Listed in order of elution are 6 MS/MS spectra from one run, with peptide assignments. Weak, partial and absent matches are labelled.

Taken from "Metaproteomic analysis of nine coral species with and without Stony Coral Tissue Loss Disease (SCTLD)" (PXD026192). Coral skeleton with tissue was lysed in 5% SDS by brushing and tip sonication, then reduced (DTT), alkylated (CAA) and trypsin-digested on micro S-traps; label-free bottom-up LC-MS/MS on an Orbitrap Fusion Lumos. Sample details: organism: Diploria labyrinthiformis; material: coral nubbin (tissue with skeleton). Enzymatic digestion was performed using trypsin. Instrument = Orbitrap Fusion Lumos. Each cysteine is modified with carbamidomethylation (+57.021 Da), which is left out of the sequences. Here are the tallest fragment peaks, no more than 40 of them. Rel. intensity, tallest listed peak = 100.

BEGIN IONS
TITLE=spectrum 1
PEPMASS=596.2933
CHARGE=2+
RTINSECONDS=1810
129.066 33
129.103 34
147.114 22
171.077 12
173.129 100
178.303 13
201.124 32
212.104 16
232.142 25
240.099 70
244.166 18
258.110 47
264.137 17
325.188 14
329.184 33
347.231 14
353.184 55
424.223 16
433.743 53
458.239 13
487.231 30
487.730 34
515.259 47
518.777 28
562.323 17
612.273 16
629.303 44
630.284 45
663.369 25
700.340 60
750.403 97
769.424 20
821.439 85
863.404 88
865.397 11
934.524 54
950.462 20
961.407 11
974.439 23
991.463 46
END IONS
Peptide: SIQYANGPEGR, 99%
Elemental formula: C50H78N16O18; Intensity explained: 41%; Bond coverage: 7 of 10; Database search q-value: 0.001
Interpreted peaks:
mz,ion
173.129,a2
201.124,b2
232.142,y2
329.184,b3
458.239,y4
487.231,y9-H2O++
487.730,y9-H2O++ isotope
515.259,y5
612.273,y6-NH3
629.303,y6
700.340,y7
863.404,y8
974.439,y9-NH3
991.463,y9

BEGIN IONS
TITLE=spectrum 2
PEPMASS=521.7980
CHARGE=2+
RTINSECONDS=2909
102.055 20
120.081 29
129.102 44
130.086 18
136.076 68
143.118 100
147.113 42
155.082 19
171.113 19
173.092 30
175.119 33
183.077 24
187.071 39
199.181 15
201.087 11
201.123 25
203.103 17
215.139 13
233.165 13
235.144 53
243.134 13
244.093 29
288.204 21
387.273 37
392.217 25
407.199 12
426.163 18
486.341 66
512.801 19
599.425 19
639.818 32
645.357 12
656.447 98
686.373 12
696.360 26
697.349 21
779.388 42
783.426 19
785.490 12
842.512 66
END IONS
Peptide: EAGEGLVVLR, 90%
Elemental formula: C45H79N13O15; Intensity explained: 39%; Bond coverage: 8 of 9; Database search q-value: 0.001
Interpreted peaks:
mz,ion
102.055,a1
173.092,a2
175.119,y1
183.077,b2-H2O
201.087,b2
244.093,int GEG
288.204,y2
387.273,y3
426.163,b5-H2O
486.341,y4
599.425,y5
656.447,y6
785.490,y7
842.512,y8

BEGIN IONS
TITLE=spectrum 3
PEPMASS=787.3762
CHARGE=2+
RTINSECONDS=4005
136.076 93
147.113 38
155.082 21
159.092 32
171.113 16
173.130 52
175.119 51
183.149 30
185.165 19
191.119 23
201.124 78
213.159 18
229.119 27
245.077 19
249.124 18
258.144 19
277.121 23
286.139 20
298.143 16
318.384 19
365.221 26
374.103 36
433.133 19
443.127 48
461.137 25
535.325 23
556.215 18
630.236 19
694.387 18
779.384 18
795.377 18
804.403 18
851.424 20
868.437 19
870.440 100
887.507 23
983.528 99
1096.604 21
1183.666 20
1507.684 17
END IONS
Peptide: no reliable match

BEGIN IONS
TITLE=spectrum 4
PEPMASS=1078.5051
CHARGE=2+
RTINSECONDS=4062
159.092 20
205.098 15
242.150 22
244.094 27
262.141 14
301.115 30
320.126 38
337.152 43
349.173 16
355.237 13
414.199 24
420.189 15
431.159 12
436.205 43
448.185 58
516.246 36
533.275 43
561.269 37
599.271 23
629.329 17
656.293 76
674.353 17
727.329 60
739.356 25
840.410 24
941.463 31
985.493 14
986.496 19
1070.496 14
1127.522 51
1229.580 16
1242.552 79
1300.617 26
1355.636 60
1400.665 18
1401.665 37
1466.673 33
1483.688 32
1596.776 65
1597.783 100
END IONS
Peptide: WSNGDPVTAQDFVYSWQR, 60% / anything else, 40%
Interpreted peaks:
mz,ion
159.092,imm W
739.356,y5
985.493,y7
1400.665,y11
1596.776,y13
1597.783,y13 isotope

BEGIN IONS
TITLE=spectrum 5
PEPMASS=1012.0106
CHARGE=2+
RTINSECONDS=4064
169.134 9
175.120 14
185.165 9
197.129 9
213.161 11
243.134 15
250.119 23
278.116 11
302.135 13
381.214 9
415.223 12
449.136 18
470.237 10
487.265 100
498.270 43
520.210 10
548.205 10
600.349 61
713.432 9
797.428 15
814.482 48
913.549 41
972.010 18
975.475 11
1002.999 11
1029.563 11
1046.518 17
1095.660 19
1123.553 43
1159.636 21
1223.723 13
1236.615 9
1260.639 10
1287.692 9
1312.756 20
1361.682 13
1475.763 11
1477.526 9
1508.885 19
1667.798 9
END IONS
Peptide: no peptide assigned

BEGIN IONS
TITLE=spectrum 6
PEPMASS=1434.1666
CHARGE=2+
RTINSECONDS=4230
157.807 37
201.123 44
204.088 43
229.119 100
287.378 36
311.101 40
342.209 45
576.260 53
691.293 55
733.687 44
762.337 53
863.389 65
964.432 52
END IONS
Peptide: VEIQDGLYGVGFYEGEFTTADEGENK, 90%
Elemental formula: C127H183N29O47; Intensity explained: 70%; Bond coverage: 7 of 25; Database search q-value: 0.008
Interpreted peaks:
mz,ion
201.123,a2
229.119,b2
342.209,b3
576.260,y5
691.293,y6
762.337,y7
863.389,y8
964.432,y9